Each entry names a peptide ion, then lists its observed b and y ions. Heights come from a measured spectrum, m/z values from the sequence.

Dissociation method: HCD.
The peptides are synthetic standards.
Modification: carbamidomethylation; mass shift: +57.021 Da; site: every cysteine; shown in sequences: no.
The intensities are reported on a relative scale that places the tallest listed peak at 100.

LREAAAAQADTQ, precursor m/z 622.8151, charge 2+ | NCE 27
{147.076, 100} [y1]
{248.124, 87} [y2]
{270.192, 5} [b2]
{306.677, 1} [b6^2]
{342.195, 10} [b7^2]
{363.151, 15} [y3]
{399.235, 3} [b3]
{406.225, 25} [b8^2]
{434.188, 18} [y4]
{441.743, 12} [b9^2]
{470.272, 10} [b4]
{499.257, 17} [b10^2]
{541.309, 24} [b5]
{549.781, 49} [b11^2]
{562.247, 13} [y5]
{612.346, 48} [b6]
{633.284, 10} [y6]
{683.383, 59} [b7]
{704.321, 4} [y7]
{775.358, 2} [y8]
{811.442, 85} [b8]
{882.479, 65} [b9]
{997.506, 100} [b10]
{1098.554, 60} [b11]

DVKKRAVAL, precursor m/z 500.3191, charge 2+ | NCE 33
{132.102, 15} [y1]
{203.139, 22} [y2]
{215.103, 12} [b2]
{349.719, 4} [b6^2]
{393.271, 91} [y7^2]
{399.253, 47} [b7^2]
{434.772, 50} [b8^2]
{442.806, 91} [y8^2]
{471.293, 1} [b4]
{529.346, 28} [y5]
{627.394, 2} [b5]
{657.441, 100} [y6]
{698.431, 6} [b6]
{785.536, 87} [y7]
{797.499, 15} [b7]
{868.536, 9} [b8]

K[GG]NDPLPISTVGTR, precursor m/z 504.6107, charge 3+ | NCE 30
{175.119, 3} [y1]
{276.167, 1} [y2]
{285.138, 3} [b4^2]
{333.188, 20} [y3]
{341.680, 4} [b5^2]
{357.188, 5} [b2]
{390.206, 11} [b6^2]
{415.740, 38} [y8^2]
{432.257, 14} [y4]
{446.748, 1} [b7^2]
{472.215, 19} [b3]
{533.304, 17} [y5]
{569.268, 29} [b4]
{620.336, 100} [y6]
{682.352, 86} [b5]
{733.420, 25} [y7]
{779.405, 3} [b6]
{830.473, 56} [y8]
{892.489, 4} [b7]

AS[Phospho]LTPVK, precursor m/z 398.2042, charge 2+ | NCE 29
{147.113, 32} [y1]
{239.043, 3} [b2]
{246.181, 9} [y2]
{343.234, 100} [y3]
{444.282, 43} [y4]
{557.366, 6} [y5]
{724.364, 4} [y6]

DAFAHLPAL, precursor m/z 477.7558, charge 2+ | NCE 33
{132.102, 68} [y1]
{187.071, 32} [b2]
{203.139, 13} [y2]
{300.192, 28} [y3]
{328.164, 2} [b6^2]
{334.140, 7} [b3]
{376.690, 4} [b7^2]
{405.177, 4} [b4]
{413.276, 10} [y4]
{542.236, 64} [b5]
{621.372, 8} [y6]
{655.320, 100} [b6]
{752.373, 11} [b7]
{768.440, 10} [y7]
{823.410, 24} [b8]

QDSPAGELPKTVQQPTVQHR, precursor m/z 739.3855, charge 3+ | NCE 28
{175.119, 9} [y1]
{244.093, 38} [b2]
{312.178, 2} [y2]
{331.125, 26} [b3]
{369.206, 15} [y6^2]
{440.236, 6} [y3]
{497.265, 4} [y8^2]
{499.215, 4} [b5]
{539.305, 2} [y4]
{640.353, 2} [y5]
{685.279, 2} [b7]
{709.897, 53} [y12^2]
{737.405, 77} [y6]
{766.439, 34} [y13^2]
{798.363, 2} [b8]
{830.960, 9} [y14^2]
{859.471, 53} [y15^2]
{865.464, 19} [y7]
{894.989, 23} [y16^2]
{943.516, 100} [y17^2]
{987.032, 45} [y18^2]
{993.522, 17} [y8]
{1044.545, 8} [y19^2]
{1092.591, 4} [y9]
{1193.639, 4} [y10]
{1418.786, 4} [y12]

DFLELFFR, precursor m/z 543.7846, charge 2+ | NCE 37
{175.119, 39} [y1]
{263.103, 66} [b2]
{322.187, 16} [y2]
{376.187, 7} [b3]
{469.256, 36} [y3]
{582.340, 86} [y4]
{711.382, 100} [y5]
{824.466, 82} [y6]

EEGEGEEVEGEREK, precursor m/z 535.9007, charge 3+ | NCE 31
{147.113, 3} [y1]
{259.092, 6} [b2]
{309.664, 4} [y5^2]
{316.114, 11} [b3]
{374.185, 5} [y6^2]
{423.719, 8} [y7^2]
{432.257, 4} [y3]
{445.157, 1} [b4]
{488.241, 19} [y8^2]
{502.178, 1} [b5]
{552.762, 9} [y9^2]
{561.299, 2} [y4]
{581.273, 100} [y10^2]
{618.321, 25} [y5]
{645.794, 9} [y11^2]
{674.305, 64} [y12^2]
{738.826, 5} [y13^2]
{747.363, 29} [y6]
{760.263, 1} [b7]
{846.432, 13} [y7]
{975.474, 7} [y8]
{1161.538, 2} [y10]

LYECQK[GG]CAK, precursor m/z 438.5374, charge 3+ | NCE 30
{147.113, 66} [y1]
{218.150, 36} [y2]
{277.155, 43} [b2]
{378.181, 100} [y3]
{406.197, 12} [b3]
{454.707, 50} [y6^2]
{600.760, 53} [y8^2]
{620.318, 64} [y4]
{748.377, 38} [y5]
{908.408, 71} [y6]
{1037.450, 15} [y7]